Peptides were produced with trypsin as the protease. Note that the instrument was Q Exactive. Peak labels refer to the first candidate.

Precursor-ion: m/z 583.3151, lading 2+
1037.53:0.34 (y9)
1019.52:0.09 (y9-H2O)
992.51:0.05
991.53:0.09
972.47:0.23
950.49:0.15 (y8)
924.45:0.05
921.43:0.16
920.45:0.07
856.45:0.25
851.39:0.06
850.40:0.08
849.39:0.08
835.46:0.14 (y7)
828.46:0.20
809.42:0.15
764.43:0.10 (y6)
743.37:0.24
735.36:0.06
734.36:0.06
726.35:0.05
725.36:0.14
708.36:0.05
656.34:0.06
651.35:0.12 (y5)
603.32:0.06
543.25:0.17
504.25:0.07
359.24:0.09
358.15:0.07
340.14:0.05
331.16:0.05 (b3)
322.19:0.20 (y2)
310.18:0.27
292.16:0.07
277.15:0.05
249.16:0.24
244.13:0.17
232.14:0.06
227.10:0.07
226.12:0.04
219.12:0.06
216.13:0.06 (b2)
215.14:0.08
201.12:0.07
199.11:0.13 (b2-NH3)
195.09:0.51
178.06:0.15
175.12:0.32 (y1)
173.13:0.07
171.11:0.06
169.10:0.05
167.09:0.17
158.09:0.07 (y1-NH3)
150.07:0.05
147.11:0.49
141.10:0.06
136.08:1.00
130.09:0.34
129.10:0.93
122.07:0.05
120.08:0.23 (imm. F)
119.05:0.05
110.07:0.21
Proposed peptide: KSDALTVQ(deam)FR
Confidence: 98%
Formula: C51H84N14O17 | Share of listed intensity explained: 20% | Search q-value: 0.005 | Measured neutral mass: 1164.616 Da | Order not fixed by the main ion series: T6-Q8